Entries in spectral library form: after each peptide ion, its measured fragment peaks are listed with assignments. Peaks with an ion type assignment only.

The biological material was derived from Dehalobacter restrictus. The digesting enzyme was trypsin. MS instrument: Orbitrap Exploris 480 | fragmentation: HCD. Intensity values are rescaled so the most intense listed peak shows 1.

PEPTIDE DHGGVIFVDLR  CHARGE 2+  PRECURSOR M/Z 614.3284
110.0711 0.39 [immonium H]
120.0807 0.10 [immonium F]
158.0923 0.06 [y1-NH3]
175.1189 0.34 [y1]
225.0984 0.28 [a2]
235.0828 0.08 [b2-H2O]
253.0933 0.87 [b2]
271.1769 0.08 [y2-NH3]
288.2031 1.00 [y2]
292.1052 0.05 [b3-H2O]
310.1150 0.14 [b3]
328.1865 0.07 [internal-VDL]
367.1360 0.15 [b4]
438.2096 0.09 [a5]
448.1934 0.05 [b5-H2O]
466.2042 0.18 [b5]
556.8141 0.08 [y10 2+]
579.2894 0.08 [b6]
605.3217 0.05 [precursor-H2O 2+]
649.3661 0.16 [y5]
726.3557 0.05 [b7]
762.4500 0.27 [y6]
861.5169 0.07 [y7]
918.5400 0.23 [y8]
940.4486 0.05 [b9]
975.5609 0.94 [y9]
Estimated confidence: 99%

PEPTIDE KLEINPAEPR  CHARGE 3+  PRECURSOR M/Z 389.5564
158.0924 0.16 [y1-NH3]
175.1189 1.00 [y1]
272.1721 0.71 [y2]
285.1558 0.23 [y5 2+]
371.2281 0.35 [b3]
401.2150 0.19 [y3]
472.2513 0.35 [y4]
484.3126 0.19 [b4]
569.3038 0.40 [y5]
581.3290 0.23 [b5-NH3]
598.3551 0.17 [b5]
Estimated confidence: 99%

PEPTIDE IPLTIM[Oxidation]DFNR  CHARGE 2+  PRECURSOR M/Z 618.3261
120.0807 1.00 [immonium F]
183.1492 0.27 [a2]
211.1446 0.20 [b2]
561.7838 0.17 [y9 2+]
698.2905 0.12 [y5]
811.3793 0.09 [y6]
848.4254 0.22 [y7-CH4SO]
912.4233 0.25 [y7]
961.5090 0.12 [y8-CH4SO]
1025.5084 0.11 [y8]
Estimated confidence: 99%

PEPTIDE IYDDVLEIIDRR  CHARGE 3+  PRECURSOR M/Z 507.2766
136.0756 0.95 [immonium Y]
166.1139 0.06 [y2 2+]
175.1190 0.31 [y1]
215.1390 0.16 [internal-LE-CO]
231.0616 0.06 [internal-DD]
243.1343 0.17 [internal-LE]
249.1602 0.43 [a2]
277.1557 0.06 [b2]
279.0977 0.06 [internal-YD]
313.2090 0.09 [y2-H2O]
314.1939 0.06 [y2-NH3]
330.1296 0.16 [internal-DDV]
331.2201 0.49 [y2]
336.7111 0.10 [y5 2+]
342.2027 0.05 [internal-VLE]
394.1244 0.20 [internal-YDD]
443.2132 0.07 [internal-DDVL]
457.7743 0.15 [y7 2+]
542.3071 0.07 [y4-NH3]
564.8219 0.48 [y9 2+]
622.3353 0.89 [y10 2+]
655.3878 0.10 [y5-NH3]
672.4129 0.07 [y5]
703.8670 1.00 [y11 2+]
784.4289 0.17 [y6-NH3]
897.5172 0.13 [y7-NH3]
Estimated confidence: 99%

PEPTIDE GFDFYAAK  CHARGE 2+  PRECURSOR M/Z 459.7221
120.0807 1.00 [immonium F]
129.1023 0.13 [y1-H2O]
130.0863 0.09 [y1-NH3]
136.0758 0.14 [immonium Y]
147.1128 0.16 [y1]
177.1024 0.53 [a2]
200.1397 0.04 [y2-H2O]
205.0974 0.07 [b2]
218.1506 0.09 [y2]
235.1083 0.07 [internal-YA]
263.1031 0.08 [internal-FD]
289.1874 0.09 [y3]
320.1249 0.03 [b3]
426.1664 0.09 [internal-DFY]
452.2510 0.08 [y4]
497.2028 0.05 [internal-DFYA]
599.3199 0.06 [y5]
714.3460 0.14 [y6]
Estimated confidence: 99%

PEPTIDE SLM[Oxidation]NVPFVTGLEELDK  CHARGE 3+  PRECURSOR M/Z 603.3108
120.0807 1.00 [immonium F]
130.0862 0.12 [y1-NH3]
147.1130 0.15 [y1]
173.1286 0.24 [a2]
201.1236 0.49 [b2]
262.1399 0.14 [y2]
462.2008 0.12 [b4]
504.2676 0.15 [y4]
533.2725 0.20 [a5]
544.2433 0.13 [b5-NH3]
561.2694 0.42 [b5]
633.3106 0.22 [y5]
746.3918 0.14 [y6]
803.4128 0.48 [y7]
805.3919 0.18 [b7]
904.4610 0.60 [b8]
1003.5292 0.16 [y9]
Estimated confidence: 99%